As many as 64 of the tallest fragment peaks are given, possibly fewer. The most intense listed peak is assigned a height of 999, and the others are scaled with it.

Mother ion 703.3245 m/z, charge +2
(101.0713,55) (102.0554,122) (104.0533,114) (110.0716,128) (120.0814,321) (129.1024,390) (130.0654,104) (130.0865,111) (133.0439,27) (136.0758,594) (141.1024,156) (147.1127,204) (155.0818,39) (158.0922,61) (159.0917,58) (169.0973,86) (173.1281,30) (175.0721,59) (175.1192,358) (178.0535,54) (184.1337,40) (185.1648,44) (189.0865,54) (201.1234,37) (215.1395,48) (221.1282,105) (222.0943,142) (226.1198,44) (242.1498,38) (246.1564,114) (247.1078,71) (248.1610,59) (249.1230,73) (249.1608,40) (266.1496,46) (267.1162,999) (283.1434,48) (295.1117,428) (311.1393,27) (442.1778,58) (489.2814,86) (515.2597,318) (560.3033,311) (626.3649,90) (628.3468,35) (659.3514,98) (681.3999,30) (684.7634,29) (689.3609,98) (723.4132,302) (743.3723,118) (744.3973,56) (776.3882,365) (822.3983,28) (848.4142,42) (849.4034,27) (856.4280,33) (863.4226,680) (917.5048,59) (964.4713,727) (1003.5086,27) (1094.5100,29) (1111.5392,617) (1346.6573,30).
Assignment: MYFTSSEAGSVAR
Confidence: 99%
Modifications: none
Molecular formula: C60H92N16O21S
Calculated mass: 1404.6344 Da
Precursor error: +0.1 ppm
Explained intensity: 63%
Cleavages seen: 8 of 12
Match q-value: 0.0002
From protein: inorganic diphosphatase (Tb03.27C5.190, Q57ZM8)
Protein positions: 36-48
Neutral mass: 1404.634 Da
Marked peaks: 267.1162 is a2; 964.4713 is y10; 863.4226 is y9; 1111.5392 is y11; 136.0758 is immonium Y; 295.1117 is b2; 776.3882 is y8; 175.1192 is y1; 120.0814 is immonium F; 102.0554 is immonium E; 246.1564 is y2; 104.0533 is immonium M; 221.1282 is internal FT-CO; 689.3609 is y7; 489.2814 is y5; 249.1230 is internal FT; 158.0922 is y1-NH3; 175.0721 is internal SS; 442.1778 is b3; 189.0865 is internal TS; 283.1434 is internal YF-CO; 1094.5100 is y11-NH3; 311.1393 is internal YF

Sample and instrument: The biological source of the sample is Trypanosoma brucei. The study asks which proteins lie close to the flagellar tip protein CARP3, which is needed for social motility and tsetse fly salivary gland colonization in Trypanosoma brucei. Experimental condition: material: cells; time: bloodstream form. For digestion, trypsin was used. Mass spectrometer: Q Exactive. Peaks come from MaxQuant's processed lists, in which most multiply charged fragments are given as 1+.